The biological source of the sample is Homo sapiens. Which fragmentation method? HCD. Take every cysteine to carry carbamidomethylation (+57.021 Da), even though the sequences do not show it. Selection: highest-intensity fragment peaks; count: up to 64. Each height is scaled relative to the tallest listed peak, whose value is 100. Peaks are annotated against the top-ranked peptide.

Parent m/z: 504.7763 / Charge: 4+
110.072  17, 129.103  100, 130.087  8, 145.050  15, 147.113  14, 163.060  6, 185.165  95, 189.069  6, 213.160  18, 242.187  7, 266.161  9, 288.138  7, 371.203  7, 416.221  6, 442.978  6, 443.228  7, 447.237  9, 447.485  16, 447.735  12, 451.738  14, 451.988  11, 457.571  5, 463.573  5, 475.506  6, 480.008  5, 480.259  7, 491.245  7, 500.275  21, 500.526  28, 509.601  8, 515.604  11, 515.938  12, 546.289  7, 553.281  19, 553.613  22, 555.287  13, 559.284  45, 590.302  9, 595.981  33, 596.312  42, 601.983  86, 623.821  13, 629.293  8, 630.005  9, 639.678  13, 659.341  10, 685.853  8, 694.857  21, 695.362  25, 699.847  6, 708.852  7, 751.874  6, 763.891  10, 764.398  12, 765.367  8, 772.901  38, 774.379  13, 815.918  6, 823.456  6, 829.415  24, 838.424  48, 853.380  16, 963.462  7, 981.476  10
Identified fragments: 110.072 = H immonium | 129.103 = y1-18 | 130.087 = y1-17 | 147.113 = y1 | 185.165 = a2 | 189.069 = int(MG) | 213.160 = b2 | 242.187 = int(IK) | 266.161 = y2-18 | 288.138 = int(MGV) | 371.203 = y3 | 416.221 = y10^3 | 451.738 = y16^4 | 451.988 = y16^4 iso1 | 463.573 = y12^3 | 480.008 = y17^4 | 480.259 = y17^4 iso1 | 491.245 = y8^2 | 500.275 = precursor-18^4 | 500.526 = precursor-17^4 | 515.604 = y14^3 | 515.938 = y14^3 iso1 | 546.289 = y9-18^2 | 555.287 = y9^2 | 559.284 = y15^3 | 601.983 = y16^3 | 623.821 = y10^2 | 629.293 = y5 | 639.678 = y17^3 | 659.341 = y11^2 | 685.853 = y12-18^2 | 694.857 = y12^2 | 695.362 = y12^2 iso1 | 763.891 = y14-18^2 | 764.398 = y14-17^2 | 772.901 = y14^2 | 823.456 = b15^2 | 829.415 = y15-18^2 | 838.424 = y15^2 | 853.380 = y7 | 963.462 = y8-18 | 981.476 = y8
Ranked matches:
#1 VIKMGVAAHKKSHEESHK (confidence 0.99)
Modified residues: none | Precursor error: +1.3 ppm | Explained intensity: 76% | From protein: Protein S100-A8 (S100A8, P05109) | Protein positions: 75-92 | Observed mass: 2015.076 Da | Order not fixed by the main ion series: G5-V6, S12-H13, S16-H17